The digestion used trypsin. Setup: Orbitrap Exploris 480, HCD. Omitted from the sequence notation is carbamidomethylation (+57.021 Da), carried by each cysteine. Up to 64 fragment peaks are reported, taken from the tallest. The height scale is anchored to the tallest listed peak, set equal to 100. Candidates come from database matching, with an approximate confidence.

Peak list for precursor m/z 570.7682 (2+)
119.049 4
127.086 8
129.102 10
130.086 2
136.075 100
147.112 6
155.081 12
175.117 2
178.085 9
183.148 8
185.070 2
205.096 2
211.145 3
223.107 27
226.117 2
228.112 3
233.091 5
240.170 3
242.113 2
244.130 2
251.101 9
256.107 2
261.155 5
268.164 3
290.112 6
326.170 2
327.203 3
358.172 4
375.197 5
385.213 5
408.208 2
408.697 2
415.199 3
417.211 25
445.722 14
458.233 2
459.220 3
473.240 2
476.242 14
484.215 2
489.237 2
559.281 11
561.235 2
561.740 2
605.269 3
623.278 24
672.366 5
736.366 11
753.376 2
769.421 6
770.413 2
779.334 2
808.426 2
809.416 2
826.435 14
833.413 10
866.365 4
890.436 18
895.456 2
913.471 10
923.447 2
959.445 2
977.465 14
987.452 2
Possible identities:
#1 YSGPIM[Oxidation]TNNK (0.99)
Modifications: oxidation on M6
Formula: C48H77N13O17S
Precursor error: -5.5 ppm
Bond coverage: 9 of 9
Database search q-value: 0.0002
Order not shown by the fragments: none
Annotation: y1 147.112 | y2 261.155 | y3 375.197 | y4 476.242 | y5 623.278 | y6 736.366 | y7 833.413 | y7^2+ 417.211 | y8 890.436 | y8^2+ 445.722 | y9 977.465 | y9^2+ 489.237 | b2 251.101 | y1-H2O 129.102 | y1-NH3 130.086 | y2-NH3 244.130 | y3-NH3 358.172 | y4-H2O 458.233 | y4-NH3 459.220 | y5-CH4SO 559.281 | y5-H2O 605.269 | y6-CH4SO 672.366 | y7-CH4SO 769.421 | y7-CH4SO^2+ 385.213 | y7-H2O^2+ 408.208 | y7-NH3^2+ 408.697 | y8-CH4SO 826.435 | y9-CH4SO 913.471 | b2-H2O 233.091 | b3-H2O 290.112 | a2 223.107 | int. GP-CO 127.086 | int. GP 155.081 | int. PI-CO 183.148 | int. PI 211.145 | int. SGP 242.113 | int. GPI 268.164 | int. GPIM[Oxidation] 415.199 | Imm-Y 136.075